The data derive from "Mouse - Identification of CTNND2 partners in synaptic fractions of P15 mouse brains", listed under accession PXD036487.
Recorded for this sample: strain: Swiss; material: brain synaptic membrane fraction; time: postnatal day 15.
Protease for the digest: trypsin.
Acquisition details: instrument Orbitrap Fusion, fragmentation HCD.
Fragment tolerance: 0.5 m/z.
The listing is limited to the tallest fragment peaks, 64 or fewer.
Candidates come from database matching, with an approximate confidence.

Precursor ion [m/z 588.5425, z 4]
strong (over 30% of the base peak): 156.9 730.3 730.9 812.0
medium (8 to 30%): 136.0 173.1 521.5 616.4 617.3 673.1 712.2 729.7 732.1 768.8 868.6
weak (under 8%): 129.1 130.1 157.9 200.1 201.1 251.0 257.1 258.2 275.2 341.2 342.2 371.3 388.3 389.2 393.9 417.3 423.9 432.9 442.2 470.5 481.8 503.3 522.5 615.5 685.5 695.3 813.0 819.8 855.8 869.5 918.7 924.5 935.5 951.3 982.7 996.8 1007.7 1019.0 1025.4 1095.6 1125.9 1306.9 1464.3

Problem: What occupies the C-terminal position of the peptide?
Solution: Lysine [K].

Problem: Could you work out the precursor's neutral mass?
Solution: The neutral mass is 2350.141 Da, from (m/z − 1.00728) × 4.

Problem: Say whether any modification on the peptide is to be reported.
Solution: No reportable modification.

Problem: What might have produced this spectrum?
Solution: RERDLELEMGDDYILDLQK
Estimated confidence: 0.99

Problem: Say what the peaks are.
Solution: imm Y = 136.0 | y2-H2O = 257.1 | y2 = 275.2 | y3-NH3 = 371.3 | y3 = 388.3 | b3 = 442.2 | y4 = 503.3 | b8²⁺ = 521.5 | b10²⁺ = 615.5 | y5 = 616.4 | y5+i = 617.3 | b11²⁺ = 673.1 | y12-NH3²⁺ or y6-NH3 = 712.2 | y6 = 729.7 | b12²⁺ = 730.3 | b13²⁺ = 812.0 | b14²⁺ = 868.6 | b16²⁺ = 982.7